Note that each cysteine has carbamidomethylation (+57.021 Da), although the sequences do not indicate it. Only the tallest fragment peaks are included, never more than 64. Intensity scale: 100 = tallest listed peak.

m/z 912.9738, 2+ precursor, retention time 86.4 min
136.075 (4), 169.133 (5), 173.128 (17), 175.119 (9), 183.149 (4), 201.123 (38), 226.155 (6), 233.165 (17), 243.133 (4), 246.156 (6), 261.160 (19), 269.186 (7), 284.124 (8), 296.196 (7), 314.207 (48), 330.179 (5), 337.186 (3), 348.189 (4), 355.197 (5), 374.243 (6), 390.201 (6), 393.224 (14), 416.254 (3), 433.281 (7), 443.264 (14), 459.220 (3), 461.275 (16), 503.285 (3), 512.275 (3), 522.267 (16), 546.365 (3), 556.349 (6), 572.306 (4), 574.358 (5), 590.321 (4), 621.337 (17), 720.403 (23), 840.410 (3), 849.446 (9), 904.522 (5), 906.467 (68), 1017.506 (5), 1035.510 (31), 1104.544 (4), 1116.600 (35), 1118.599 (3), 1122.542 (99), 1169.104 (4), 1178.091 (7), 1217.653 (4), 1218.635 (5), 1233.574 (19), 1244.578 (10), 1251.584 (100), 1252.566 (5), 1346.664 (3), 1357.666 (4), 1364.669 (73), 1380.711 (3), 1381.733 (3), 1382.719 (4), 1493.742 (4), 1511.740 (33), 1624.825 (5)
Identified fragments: 175.119 [y_1], 246.156 [y_2], 393.224 [y_3], 522.267 [y_4], 621.337 [y_5], 720.403 [y_6], 849.446 [y_7], 906.467 [y_8], 1035.510 [y_9], 1122.542 [y_10], 1251.584 [y_11], 1364.669 [y_12], 1511.740 [y_13], 1624.825 [y_14], 201.123 [b_2], 314.207 [b_3], 461.275 [b_4], 574.358 [b_5], 1017.506 [y_9-H2O], 1233.574 [y_11-H2O], 1346.664 [y_12-H2O], 296.196 [b_3-H2O], 443.264 [b_4-H2O], 556.349 [b_5-H2O], 173.128 [a_2], 433.281 [a_4], 546.365 [a_5], 233.165 [int(LF-CO)], 243.133 [int(LE)], 261.160 [int(LF)], 374.243 [int(LLF)], 390.201 [int(FLE)], 503.285 [int(LFLE)]
Leading candidate: SLLFLESEGEVVEFAR (firm)
Modified residues: none | Molecular formula: C83H129N19O27 | Theoretical neutral mass: 1823.9305 Da | Precursor mass error: +1.4 ppm | Intensity explained: 82% | Species: Sordaria macrospora | Neutral mass: 1823.933 Da | Order taken from the database: S1-L2

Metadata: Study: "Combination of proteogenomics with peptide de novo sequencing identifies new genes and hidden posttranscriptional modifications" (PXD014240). In terms of species, the sample is from Sordaria macrospora. Experimental condition: strain: R19027 (wild type); genotype: wild type; genome: PRJNA391581; material: mycelium; time: 7 days; medium: BMM liquid medium; method: trypsin digestion, pH 8. Digestion was done with trypsin.